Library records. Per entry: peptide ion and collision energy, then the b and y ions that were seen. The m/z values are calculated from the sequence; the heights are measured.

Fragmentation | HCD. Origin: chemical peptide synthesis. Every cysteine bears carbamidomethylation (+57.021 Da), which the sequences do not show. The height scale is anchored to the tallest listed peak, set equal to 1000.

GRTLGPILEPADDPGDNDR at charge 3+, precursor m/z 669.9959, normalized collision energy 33
175.119 : 90 [y1], 291.672 : 90 [b6++], 337.149 : 90 [y6++], 348.214 : 60 [b7++], 404.189 : 90 [y3], 404.756 : 30 [b8++], 428.262 : 10 [b4], 469.277 : 20 [b9++],
485.283 : 80 [b5], 519.216 : 20 [y4], 536.221 : 220 [y10++], 576.237 : 70 [y5], 582.336 : 20 [b6], 673.290 : 1000 [y6], 695.420 : 400 [b7], 788.317 : 90 [y7],
808.504 : 240 [b8], 903.344 : 140 [y8], 937.547 : 460 [b9], 974.381 : 110 [y9], 1071.434 : 380 [y10], 1200.476 : 30 [y11], 1335.690 : 30 [b13]

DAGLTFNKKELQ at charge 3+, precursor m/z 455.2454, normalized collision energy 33
147.076 : 1000 [y1], 187.071 : 686 [b2], 244.093 : 200 [b3], 260.160 : 257 [y2], 380.222 : 86 [y6++], 453.756 : 314 [y7++], 504.280 : 714 [y8++], 517.298 : 171 [y4],
560.822 : 171 [y9++], 589.332 : 771 [y10++], 624.851 : 57 [y11++], 645.393 : 114 [y5], 759.436 : 171 [y6], 906.504 : 114 [y7], 1007.552 : 86 [y8]

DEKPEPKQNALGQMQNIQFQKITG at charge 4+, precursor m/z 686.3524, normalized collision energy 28
177.087 : 636 [y2], 245.077 : 91 [b2], 373.172 : 182 [b3], 418.266 : 273 [y4], 546.325 : 182 [y5], 565.610 : 91 [b15+++], 569.280 : 182 [b10++], 599.267 : 273 [b5],
603.625 : 364 [b16+++], 625.822 : 273 [b11++], 641.319 : 273 [b17+++], 654.342 : 182 [y11++], 693.393 : 455 [y6], 718.372 : 1000 [y12++], 783.883 : 455 [b14++], 821.452 : 545 [y7],
847.912 : 364 [b15++], 856.108 : 182 [b22+++], 904.933 : 818 [b16++], 961.475 : 273 [b17++], 1025.505 : 182 [b18++], 1048.579 : 91 [y9], 1163.068 : 182 [b20++]

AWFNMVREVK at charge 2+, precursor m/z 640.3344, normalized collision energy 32
147.113 : 320 [y1], 246.181 : 180 [y2], 258.124 : 830 [b2], 381.221 : 30 [y6++], 405.192 : 30 [b3], 438.242 : 30 [y7++], 511.776 : 280 [y8++], 517.747 : 70 [b8++],
531.325 : 140 [y4], 604.816 : 180 [y9++], 630.393 : 160 [y5], 761.434 : 170 [y6], 875.477 : 640 [y7], 905.445 : 30 [b7], 1022.545 : 1000 [y8], 1034.488 : 250 [b8],
1133.556 : 160 [b9]

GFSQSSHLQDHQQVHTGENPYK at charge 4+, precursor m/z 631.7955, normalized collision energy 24
147.113 : 16 [y1], 205.097 : 115 [b2], 292.129 : 33 [b3], 479.901 : 33 [y12+++], 572.933 : 33 [b15+++], 625.622 : 33 [b17+++], 644.310 : 33 [y16+++], 673.321 : 49 [y17+++],
702.331 : 229 [y18+++], 706.651 : 66 [b19+++], 707.336 : 33 [y6], 719.347 : 33 [y12++], 739.002 : 49 [b20+++], 745.018 : 148 [y19+++], 774.028 : 1000 [y20+++], 790.366 : 16 [b14++],
808.384 : 33 [y7]

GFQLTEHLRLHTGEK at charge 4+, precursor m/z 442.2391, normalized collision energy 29
147.113 : 364 [y1], 205.097 : 273 [b2], 333.156 : 61 [b3], 333.177 : 61 [y3], 364.209 : 91 [y9+++], 407.223 : 61 [y10+++], 420.738 : 91 [y7++], 434.225 : 182 [y4],
440.905 : 364 [y11+++], 477.280 : 242 [y8++], 478.593 : 515 [b12+++], 545.809 : 485 [y9++], 571.283 : 61 [y5], 610.331 : 394 [y10++], 660.855 : 1000 [y11++], 684.367 : 30 [y6],
717.386 : 182 [b12++]

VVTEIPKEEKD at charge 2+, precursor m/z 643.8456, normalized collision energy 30
199.144 : 510 [b2], 262.140 : 70 [y2], 300.192 : 120 [b3], 391.182 : 70 [y3], 429.234 : 270 [b4], 429.732 : 50 [y7++], 520.225 : 40 [y4], 542.318 : 80 [b5],
544.777 : 520 [y9++], 594.311 : 190 [y10++], 648.320 : 40 [y5], 745.373 : 1000 [y6], 858.457 : 230 [y7], 896.509 : 40 [b8], 987.499 : 160 [y8], 1025.551 : 50 [b9],
1088.547 : 770 [y9], 1187.615 : 50 [y10]

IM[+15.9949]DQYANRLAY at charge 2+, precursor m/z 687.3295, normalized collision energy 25
182.081 : 110 [y1], 253.118 : 120 [y2], 261.127 : 380 [b2], 366.202 : 30 [y3], 376.154 : 130 [b3], 504.212 : 140 [b4], 504.732 : 370 [b8++], 522.303 : 90 [y4],
561.274 : 340 [b9++], 596.793 : 440 [b10++], 630.788 : 130 [y10++], 636.346 : 190 [y5], 667.276 : 90 [b5], 707.383 : 410 [y6], 738.313 : 30 [b6], 852.356 : 20 [b7],
870.447 : 440 [y7], 998.505 : 210 [y8], 1008.457 : 100 [b8], 1113.532 : 1000 [y9], 1121.541 : 100 [b9], 1192.578 : 40 [b10], 1260.568 : 90 [y10]

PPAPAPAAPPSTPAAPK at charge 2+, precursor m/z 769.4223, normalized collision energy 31
147.113 : 90 [y1], 195.113 : 80 [b2], 244.166 : 1000 [y2], 266.150 : 290 [b3], 315.203 : 160 [y3], 363.203 : 60 [b4], 433.243 : 50 [y9++], 434.240 : 230 [b5],
468.761 : 20 [y10++], 483.293 : 250 [y5], 531.293 : 10 [b6], 552.806 : 110 [y12++], 584.340 : 30 [y6], 602.330 : 80 [b7], 636.851 : 50 [y14++], 671.372 : 10 [y7],
672.370 : 20 [y15++], 673.367 : 430 [b8], 720.896 : 60 [y16++], 768.425 : 30 [y8], 770.420 : 30 [b9], 865.478 : 310 [y9], 936.515 : 80 [y10], 954.504 : 40 [b11],
1007.552 : 20 [y11], 1055.552 : 210 [b12], 1104.605 : 160 [y12], 1175.642 : 20 [y13], 1223.642 : 50 [b14], 1272.695 : 120 [y14], 1294.679 : 250 [b15], 1343.732 : 30 [y15]

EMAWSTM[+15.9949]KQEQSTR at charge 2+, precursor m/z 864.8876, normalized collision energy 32
175.119 : 240 [y1], 261.090 : 380 [b2], 276.167 : 130 [y2], 332.127 : 520 [b3], 363.199 : 260 [y3], 491.257 : 380 [y4], 512.248 : 60 [y8++], 518.207 : 100 [b4],
562.772 : 100 [y9++], 605.239 : 60 [b5], 606.288 : 250 [y10++], 620.300 : 430 [y5], 699.328 : 420 [y11++], 734.846 : 320 [y12++], 748.358 : 690 [y6], 800.366 : 1000 [y13++],
876.453 : 560 [y7], 1023.489 : 180 [y8], 1124.536 : 210 [y9], 1211.568 : 530 [y10], 1238.518 : 40 [b10], 1397.648 : 100 [y11], 1468.685 : 40 [y12]

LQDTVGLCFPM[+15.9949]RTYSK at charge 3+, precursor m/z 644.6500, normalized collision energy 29
147.113 : 80 [y1], 234.145 : 140 [y2], 242.150 : 510 [b2], 357.177 : 110 [b3], 397.208 : 30 [y3], 449.726 : 40 [y7++], 458.225 : 30 [b4], 498.256 : 20 [y4],
523.260 : 30 [y8++], 557.293 : 20 [b5], 603.276 : 120 [y9++], 614.314 : 20 [b6], 654.357 : 30 [y5], 659.818 : 80 [y10++], 688.328 : 580 [y11++], 737.863 : 240 [y12++],
788.387 : 260 [y13++], 801.392 : 20 [y6], 845.900 : 1000 [y14++], 898.445 : 230 [y7], 909.929 : 110 [y15++], 1045.514 : 80 [y8], 1205.544 : 80 [y9], 1375.650 : 40 [y11]